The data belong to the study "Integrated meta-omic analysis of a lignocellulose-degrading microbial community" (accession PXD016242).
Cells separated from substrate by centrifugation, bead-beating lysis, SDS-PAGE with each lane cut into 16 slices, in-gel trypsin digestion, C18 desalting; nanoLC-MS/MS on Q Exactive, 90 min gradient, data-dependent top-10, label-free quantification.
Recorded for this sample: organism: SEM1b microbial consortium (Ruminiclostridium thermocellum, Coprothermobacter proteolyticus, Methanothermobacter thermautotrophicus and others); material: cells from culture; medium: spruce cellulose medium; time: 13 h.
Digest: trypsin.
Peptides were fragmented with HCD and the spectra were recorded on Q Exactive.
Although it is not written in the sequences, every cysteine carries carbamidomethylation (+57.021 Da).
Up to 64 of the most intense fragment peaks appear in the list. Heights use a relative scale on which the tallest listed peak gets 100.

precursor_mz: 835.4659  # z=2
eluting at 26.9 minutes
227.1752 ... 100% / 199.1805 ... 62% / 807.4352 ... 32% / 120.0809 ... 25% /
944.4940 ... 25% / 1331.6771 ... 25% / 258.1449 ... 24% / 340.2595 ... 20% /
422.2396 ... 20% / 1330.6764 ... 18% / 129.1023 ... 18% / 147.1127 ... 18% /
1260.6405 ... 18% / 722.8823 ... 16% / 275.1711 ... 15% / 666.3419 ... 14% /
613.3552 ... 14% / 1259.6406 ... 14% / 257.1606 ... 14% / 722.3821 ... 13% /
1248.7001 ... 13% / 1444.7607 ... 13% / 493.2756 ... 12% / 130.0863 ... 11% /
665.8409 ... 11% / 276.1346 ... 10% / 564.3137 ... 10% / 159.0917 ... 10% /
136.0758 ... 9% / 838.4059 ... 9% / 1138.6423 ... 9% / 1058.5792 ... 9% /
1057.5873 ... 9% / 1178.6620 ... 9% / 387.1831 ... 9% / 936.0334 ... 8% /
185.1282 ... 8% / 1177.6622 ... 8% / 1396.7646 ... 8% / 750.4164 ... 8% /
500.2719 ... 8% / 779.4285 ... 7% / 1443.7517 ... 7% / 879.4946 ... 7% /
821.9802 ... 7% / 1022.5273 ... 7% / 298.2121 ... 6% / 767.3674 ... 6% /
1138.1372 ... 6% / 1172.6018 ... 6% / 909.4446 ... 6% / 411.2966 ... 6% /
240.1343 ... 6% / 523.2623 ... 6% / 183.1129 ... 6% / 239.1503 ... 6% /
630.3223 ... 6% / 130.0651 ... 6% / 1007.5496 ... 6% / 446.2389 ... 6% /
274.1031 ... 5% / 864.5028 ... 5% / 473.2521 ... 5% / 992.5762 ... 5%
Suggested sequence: ILIASDLHGSVAAFQK (99%)
Mods: none
Calculated monoisotopic mass: 1668.9199 Da
Matched intensity: 78%
Backbone bonds with an ion: 14 of 15
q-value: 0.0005
Species: Coprothermobacter proteolyticus
Precursor neutral mass: 1668.917 Da
Order taken from the database: none
Peak annotations:
227.1752 ... 100% (b2) / 199.1805 ... 62% (a2) / 807.4352 ... 32% (y8) / 120.0809 ... 25% (immonium F) /
944.4940 ... 25% (y9) / 1331.6771 ... 25% (y13 M+1) / 258.1449 ... 24% (y2-NH3) / 340.2595 ... 20% (b3) /
422.2396 ... 20% (y3) / 1330.6764 ... 18% (y13) / 129.1023 ... 18% (y1-H2O) / 147.1127 ... 18% (y1) /
1260.6405 ... 18% (y12 M+1) / 722.8823 ... 16% (y14++ M+1) / 275.1711 ... 15% (y2) / 666.3419 ... 14% (y13++ M+1) /
613.3552 ... 14% (b6) / 1259.6406 ... 14% (y12) / 257.1606 ... 14% (y2-H2O) / 722.3821 ... 13% (y14++) /
1248.7001 ... 13% (b13) / 1444.7607 ... 13% (unassigned) / 493.2756 ... 12% (y4) / 130.0863 ... 11% (y1-NH3) /
665.8409 ... 11% (y13++) / 276.1346 ... 10% (internal-FQ) / 564.3137 ... 10% (y5) / 159.0917 ... 10% (unassigned) /
136.0758 ... 9% (unassigned) / 838.4059 ... 9% (unassigned) / 1138.6423 ... 9% (unassigned) / 1058.5792 ... 9% (unassigned) /
1057.5873 ... 9% (y10) / 1178.6620 ... 9% (b12 M+1) / 387.1831 ... 9% (unassigned) / 936.0334 ... 8% (unassigned) /
185.1282 ... 8% (internal-IA) / 1177.6622 ... 8% (b12) / 1396.7646 ... 8% (unassigned) / 750.4164 ... 8% (y7) /
500.2719 ... 8% (unassigned) / 779.4285 ... 7% (unassigned) / 1443.7517 ... 7% (y14) / 879.4946 ... 7% (unassigned) /
821.9802 ... 7% (unassigned) / 1022.5273 ... 7% (unassigned) / 298.2121 ... 6% (internal-LIA) / 767.3674 ... 6% (unassigned) /
1138.1372 ... 6% (unassigned) / 1172.6018 ... 6% (y11) / 909.4446 ... 6% (unassigned) / 411.2966 ... 6% (b4) /
240.1343 ... 6% (unassigned) / 523.2623 ... 6% (unassigned) / 183.1129 ... 6% (unassigned) / 239.1503 ... 6% (unassigned) /
630.3223 ... 6% (y12++) / 130.0651 ... 6% (unassigned) / 1007.5496 ... 6% (b10) / 446.2389 ... 6% (unassigned) /
274.1031 ... 5% (internal-ASD) / 864.5028 ... 5% (unassigned) / 473.2521 ... 5% (unassigned) / 992.5762 ... 5% (unassigned)